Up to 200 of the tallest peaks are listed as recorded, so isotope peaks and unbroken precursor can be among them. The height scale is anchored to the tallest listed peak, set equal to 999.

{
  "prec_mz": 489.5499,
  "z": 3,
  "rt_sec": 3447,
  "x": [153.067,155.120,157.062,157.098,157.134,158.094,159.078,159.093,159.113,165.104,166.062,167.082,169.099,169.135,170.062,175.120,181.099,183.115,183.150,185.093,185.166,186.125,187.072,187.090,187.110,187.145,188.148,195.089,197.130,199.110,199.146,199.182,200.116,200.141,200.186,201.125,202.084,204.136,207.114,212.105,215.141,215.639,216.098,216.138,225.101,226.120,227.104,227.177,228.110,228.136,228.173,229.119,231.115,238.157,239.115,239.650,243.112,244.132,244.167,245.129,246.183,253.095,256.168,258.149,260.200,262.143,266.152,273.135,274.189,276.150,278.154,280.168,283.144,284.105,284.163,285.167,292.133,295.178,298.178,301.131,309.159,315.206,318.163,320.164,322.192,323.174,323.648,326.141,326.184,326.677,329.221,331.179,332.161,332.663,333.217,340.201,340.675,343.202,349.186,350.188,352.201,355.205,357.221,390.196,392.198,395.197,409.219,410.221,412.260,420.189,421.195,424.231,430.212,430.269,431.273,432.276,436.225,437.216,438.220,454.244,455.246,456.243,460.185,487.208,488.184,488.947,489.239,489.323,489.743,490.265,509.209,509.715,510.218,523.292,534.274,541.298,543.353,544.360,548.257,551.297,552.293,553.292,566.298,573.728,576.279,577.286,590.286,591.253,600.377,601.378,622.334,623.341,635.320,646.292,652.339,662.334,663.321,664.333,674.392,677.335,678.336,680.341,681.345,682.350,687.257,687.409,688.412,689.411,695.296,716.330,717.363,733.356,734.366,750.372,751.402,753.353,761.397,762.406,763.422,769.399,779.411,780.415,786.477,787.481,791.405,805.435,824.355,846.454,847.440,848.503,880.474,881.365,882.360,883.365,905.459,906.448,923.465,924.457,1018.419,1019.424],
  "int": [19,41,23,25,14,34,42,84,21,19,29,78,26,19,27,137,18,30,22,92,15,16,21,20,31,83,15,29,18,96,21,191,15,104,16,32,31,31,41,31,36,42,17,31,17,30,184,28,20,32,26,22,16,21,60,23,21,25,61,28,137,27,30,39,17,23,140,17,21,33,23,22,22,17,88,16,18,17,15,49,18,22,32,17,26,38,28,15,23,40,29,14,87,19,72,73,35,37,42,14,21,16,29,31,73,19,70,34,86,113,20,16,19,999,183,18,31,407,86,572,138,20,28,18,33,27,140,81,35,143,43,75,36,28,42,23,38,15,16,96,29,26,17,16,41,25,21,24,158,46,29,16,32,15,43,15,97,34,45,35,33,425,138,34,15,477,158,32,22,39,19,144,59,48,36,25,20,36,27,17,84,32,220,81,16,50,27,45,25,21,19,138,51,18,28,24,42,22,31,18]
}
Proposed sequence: VWYHGEWC(+57.02)SSR
Match confidence: 90%
PTMs: carbamidomethylation on C8 | Elemental formula: C66H87N19O18S | Monoisotopic mass: 1465.6197 Da | Matched intensity: 8% | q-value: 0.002
Assigned peaks:
881.37: y7
175.12: y1
332.16: y3-NH3
159.09: imm W
509.72: y8^2
882.36: y7 isotope
349.19: y3
510.22: y8^2 isotope
158.09: y1-NH3
1018.42: y8
245.13: y2-NH3
591.25: y9^2
695.30: y5
1019.42: y8 isotope
883.37: y7 2nd isotope
331.18: y3-H2O
350.19: y3 isotope

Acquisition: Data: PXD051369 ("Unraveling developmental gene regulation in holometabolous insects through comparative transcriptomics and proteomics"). The sample was prepared from Bombyx mori. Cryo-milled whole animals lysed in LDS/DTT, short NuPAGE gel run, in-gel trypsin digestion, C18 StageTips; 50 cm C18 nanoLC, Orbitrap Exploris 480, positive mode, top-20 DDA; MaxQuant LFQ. Sample details: material: whole animal; time: egg, freshly laid (white); stage: egg. Digested with trypsin. MS instrument: Orbitrap Exploris 480 | fragmentation: HCD.